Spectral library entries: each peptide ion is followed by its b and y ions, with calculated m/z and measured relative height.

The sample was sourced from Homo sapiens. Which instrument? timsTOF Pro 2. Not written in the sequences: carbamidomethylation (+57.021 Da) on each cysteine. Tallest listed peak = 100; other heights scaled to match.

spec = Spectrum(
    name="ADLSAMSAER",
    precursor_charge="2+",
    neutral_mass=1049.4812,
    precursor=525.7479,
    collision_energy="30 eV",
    peaks=[
    (304.162, 45, "y2"),
    (375.199, 71, "y3"),
    (387.187, 8, "b4"),
    (458.225, 8, "b5"),
    (462.231, 98, "y4"),
    (593.271, 100, "y5"),
    (664.308, 100, "y6"),
    (751.340, 89, "y7"),
    (864.424, 30, "y8"),
    (979.451, 19, "y9")
]
)

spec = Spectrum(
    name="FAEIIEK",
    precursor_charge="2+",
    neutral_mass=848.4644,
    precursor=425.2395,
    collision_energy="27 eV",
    peaks=[
    (219.113, 45, "b2"),
    (276.155, 56, "y2"),
    (348.155, 35, "b3"),
    (389.239, 73, "y3"),
    (461.239, 23, "b4"),
    (502.324, 35, "y4"),
    (631.366, 100, "y5"),
    (702.403, 58, "y6")
]
)

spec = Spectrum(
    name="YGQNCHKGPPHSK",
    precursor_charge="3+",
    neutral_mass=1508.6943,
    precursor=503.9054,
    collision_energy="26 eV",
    peaks=[
    (234.145, 70, "y2"),
    (371.204, 95, "y3"),
    (444.246, 9, "y8++"),
    (444.693, 100, "b7++"),
    (468.257, 26, "y4"),
    (473.203, 9, "b8++"),
    (524.261, 64, "y9++"),
    (565.309, 31, "y5"),
    (581.283, 46, "y10++"),
    (622.331, 50, "y6"),
    (638.786, 42, "b11++"),
    (645.312, 60, "y11++"),
    (673.823, 59, "y12++"),
    (750.426, 49, "y7"),
    (760.283, 23, "b6"),
    (888.378, 42, "b7")
]
)

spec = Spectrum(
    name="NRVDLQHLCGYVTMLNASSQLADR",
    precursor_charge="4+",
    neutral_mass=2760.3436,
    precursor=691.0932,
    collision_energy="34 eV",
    peaks=[
    (361.183, 8, "y3"),
    (432.228, 23, "b7++"),
    (474.267, 23, "y4"),
    (485.247, 80, "b4"),
    (488.770, 38, "b8++"),
    (568.785, 100, "b9++"),
    (597.296, 54, "b10++"),
    (598.331, 38, "b5"),
    (602.326, 37, "y5"),
    (678.828, 38, "b11++"),
    (689.358, 44, "y6"),
    (728.362, 72, "b12++"),
    (776.390, 31, "y7"),
    (778.886, 38, "b13++"),
    (844.406, 32, "b14++"),
    (847.427, 35, "y8"),
    (863.448, 26, "b7"),
    (900.948, 53, "b15++"),
    (961.470, 13, "y9"),
    (1455.716, 8, "b12")
]
)

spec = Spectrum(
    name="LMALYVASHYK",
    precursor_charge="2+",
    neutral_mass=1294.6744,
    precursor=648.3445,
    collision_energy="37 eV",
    peaks=[
    (310.176, 8, "y2"),
    (316.169, 100, "b3"),
    (429.253, 12, "b4"),
    (447.235, 52, "y3"),
    (534.267, 47, "y4"),
    (592.316, 52, "b5"),
    (605.304, 79, "y5"),
    (704.373, 64, "y6"),
    (867.436, 10, "y7"),
    (980.520, 40, "y8"),
    (1051.557, 69, "y9"),
    (1182.598, 18, "y10")
]
)

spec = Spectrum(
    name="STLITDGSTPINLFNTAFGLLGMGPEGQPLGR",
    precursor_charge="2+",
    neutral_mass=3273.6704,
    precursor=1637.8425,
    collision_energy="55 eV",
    peaks=[
    (415.255, 49, "b4"),
    (442.277, 100, "y4"),
    (631.330, 73, "b6"),
    (775.383, 64, "b8"),
    (853.453, 44, "y8"),
    (876.431, 51, "b9"),
    (910.474, 24, "y9"),
    (1086.568, 49, "b11"),
    (1200.611, 22, "b12"),
    (1211.620, 22, "y12"),
    (1313.695, 29, "b13"),
    (1381.726, 22, "y14"),
    (1528.794, 53, "y15"),
    (1599.831, 82, "y16")
]
)

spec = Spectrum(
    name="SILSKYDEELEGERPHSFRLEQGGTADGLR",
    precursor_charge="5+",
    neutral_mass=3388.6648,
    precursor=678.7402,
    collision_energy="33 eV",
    peaks=[
    (345.224, 100, "y3"),
    (460.251, 15, "y4"),
    (529.334, 39, "b5"),
    (531.289, 96, "y5"),
    (682.833, 49, "b12++"),
    (807.425, 28, "b7"),
    (870.942, 83, "y16++"),
    (874.438, 15, "y9"),
    (936.467, 45, "b8"),
    (1065.510, 29, "b9")
]
)

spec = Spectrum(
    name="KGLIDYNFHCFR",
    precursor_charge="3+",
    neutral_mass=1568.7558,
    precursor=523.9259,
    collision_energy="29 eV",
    peaks=[
    (299.208, 67, "b3"),
    (322.187, 91, "y2"),
    (440.698, 72, "y6++"),
    (482.218, 100, "y3"),
    (522.229, 61, "y7++"),
    (579.743, 61, "y8++"),
    (766.345, 46, "y5")
]
)